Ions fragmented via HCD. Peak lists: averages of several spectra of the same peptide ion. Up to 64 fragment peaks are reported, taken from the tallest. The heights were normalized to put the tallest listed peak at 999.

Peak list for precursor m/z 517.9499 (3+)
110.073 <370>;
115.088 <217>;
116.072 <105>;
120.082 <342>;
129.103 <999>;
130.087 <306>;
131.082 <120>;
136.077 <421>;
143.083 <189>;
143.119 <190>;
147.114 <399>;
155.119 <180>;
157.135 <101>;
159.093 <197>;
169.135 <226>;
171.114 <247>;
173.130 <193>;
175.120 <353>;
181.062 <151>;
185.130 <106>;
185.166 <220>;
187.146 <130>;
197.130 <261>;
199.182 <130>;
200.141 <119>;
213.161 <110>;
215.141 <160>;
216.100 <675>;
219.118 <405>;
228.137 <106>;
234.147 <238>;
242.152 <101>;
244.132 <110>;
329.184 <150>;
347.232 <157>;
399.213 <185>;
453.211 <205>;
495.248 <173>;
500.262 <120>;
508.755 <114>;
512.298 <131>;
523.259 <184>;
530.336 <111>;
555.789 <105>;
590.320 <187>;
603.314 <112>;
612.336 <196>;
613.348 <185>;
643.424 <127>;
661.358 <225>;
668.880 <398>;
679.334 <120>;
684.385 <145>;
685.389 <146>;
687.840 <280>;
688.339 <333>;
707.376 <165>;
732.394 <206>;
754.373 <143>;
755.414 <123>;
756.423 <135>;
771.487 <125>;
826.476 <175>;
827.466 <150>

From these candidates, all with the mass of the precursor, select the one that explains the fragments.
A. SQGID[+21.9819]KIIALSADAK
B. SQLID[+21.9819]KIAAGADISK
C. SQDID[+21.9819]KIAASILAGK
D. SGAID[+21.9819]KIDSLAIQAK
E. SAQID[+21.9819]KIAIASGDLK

B. Counting the matched b and y ions gives 3 for A, 12 for B, 3 for C, 8 for D and 2 for E.

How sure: 0.99
Ions assigned: 129.103 y(1)-H2O, 130.087 y(1)-NH3, 147.114 y(1), 216.100 b(2), 234.147 y(2), 329.184 b(3), 347.232 y(3), 590.320 y(6), 603.314 b(12)²⁺, 612.336 y(12)²⁺, 661.358 y(7), 668.880 y(13)²⁺, 707.376 b(6), 732.394 y(8), 827.466 y(9)-H2O